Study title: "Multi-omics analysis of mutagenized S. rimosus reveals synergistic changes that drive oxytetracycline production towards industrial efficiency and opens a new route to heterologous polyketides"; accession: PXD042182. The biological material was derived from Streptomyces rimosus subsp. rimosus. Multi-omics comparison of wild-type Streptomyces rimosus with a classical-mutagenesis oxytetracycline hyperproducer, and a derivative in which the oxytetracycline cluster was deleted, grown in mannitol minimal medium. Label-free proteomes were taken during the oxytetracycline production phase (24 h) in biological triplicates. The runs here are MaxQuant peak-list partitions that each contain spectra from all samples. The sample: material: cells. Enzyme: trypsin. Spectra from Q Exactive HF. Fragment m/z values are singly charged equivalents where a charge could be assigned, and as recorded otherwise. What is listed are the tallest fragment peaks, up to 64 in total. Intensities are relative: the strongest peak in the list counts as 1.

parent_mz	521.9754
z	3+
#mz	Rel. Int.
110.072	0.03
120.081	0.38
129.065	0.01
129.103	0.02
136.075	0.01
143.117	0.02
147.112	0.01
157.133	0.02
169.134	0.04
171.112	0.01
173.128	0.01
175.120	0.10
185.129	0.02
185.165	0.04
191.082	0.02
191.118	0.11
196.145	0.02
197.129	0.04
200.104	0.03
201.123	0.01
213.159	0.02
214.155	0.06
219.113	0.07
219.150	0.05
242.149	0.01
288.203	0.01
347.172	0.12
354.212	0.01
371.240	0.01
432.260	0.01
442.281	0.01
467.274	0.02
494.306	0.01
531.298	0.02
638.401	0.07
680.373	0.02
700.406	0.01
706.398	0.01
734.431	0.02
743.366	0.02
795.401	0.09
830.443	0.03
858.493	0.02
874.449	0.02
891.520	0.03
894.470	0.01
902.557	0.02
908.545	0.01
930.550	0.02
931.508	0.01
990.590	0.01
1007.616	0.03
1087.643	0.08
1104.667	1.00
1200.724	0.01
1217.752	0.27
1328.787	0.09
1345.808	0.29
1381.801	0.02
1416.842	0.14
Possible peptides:
1. FAQIPVNRPVAPVR, probability 99%
Modifications: none
Molecular formula: C72H118N22O17
Calculated monoisotopic mass: 1562.9045 Da
Precursor mass error: -0.1 ppm
Share of listed intensity explained: 82%
Measured neutral mass: 1562.904 Da
Termini: one end was not made by the enzyme
Peak labels:
m/z 1104.667: y10+
m/z 120.081: immonium F
m/z 1345.808: y12+
m/z 1217.752: y11+
m/z 1416.842: y13+
m/z 347.172: b3+
m/z 191.118: a2+
m/z 175.120: y1+
m/z 1328.787: y12-NH3+
m/z 1087.643: y10-NH3+
m/z 219.113: b2+
m/z 638.401: y6+
m/z 214.155: internal-QI-CO
m/z 197.129: internal-PV
m/z 169.134: internal-PV-CO
m/z 200.104: internal-AQ
m/z 1007.616: y9+
m/z 891.520: y8-NH3+
m/z 143.117: internal-VA-CO
m/z 467.274: internal-PVNR
m/z 242.149: internal-QI
m/z 1200.724: y11-NH3+
m/z 908.545: y8+
m/z 371.240: y3+
m/z 354.212: y3-NH3+
m/z 171.112: internal-VA
m/z 442.281: y4+
m/z 990.590: y9-NH3+